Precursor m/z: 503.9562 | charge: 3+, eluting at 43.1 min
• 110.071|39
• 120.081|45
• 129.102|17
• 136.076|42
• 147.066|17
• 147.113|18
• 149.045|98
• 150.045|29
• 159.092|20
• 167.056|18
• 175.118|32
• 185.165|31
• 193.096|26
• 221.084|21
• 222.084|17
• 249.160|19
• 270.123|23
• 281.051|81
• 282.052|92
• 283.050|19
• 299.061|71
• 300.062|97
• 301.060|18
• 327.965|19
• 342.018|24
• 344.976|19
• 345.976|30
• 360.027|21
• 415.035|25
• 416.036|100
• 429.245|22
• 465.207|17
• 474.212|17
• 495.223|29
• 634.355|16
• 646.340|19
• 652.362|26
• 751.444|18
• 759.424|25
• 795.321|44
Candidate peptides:
1. KPLPDTVLEELQK - good, 90%
Precursor mass error: +1.2 ppm; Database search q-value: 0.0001; Protein match: Superkiller complex protein 3 (SKIC3, A0A3Q1M8Y4); Taxon: Bos taurus; Measured neutral mass: 1508.847 Da
Fragment assignments:
129.102 y1-H2O+
147.113 y1+
634.355 b6-H2O+
646.340 y5+
652.362 b6+
759.424 y6+

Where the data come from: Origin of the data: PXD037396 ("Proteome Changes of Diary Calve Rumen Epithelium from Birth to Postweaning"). In terms of species, the sample is from Bos taurus. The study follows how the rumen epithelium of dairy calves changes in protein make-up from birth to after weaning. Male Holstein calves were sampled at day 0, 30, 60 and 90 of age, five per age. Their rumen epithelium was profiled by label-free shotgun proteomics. Experimental condition: strain: Holstein; material: rumen epithelium. Digested with trypsin. Measured on Q Exactive HF (HCD).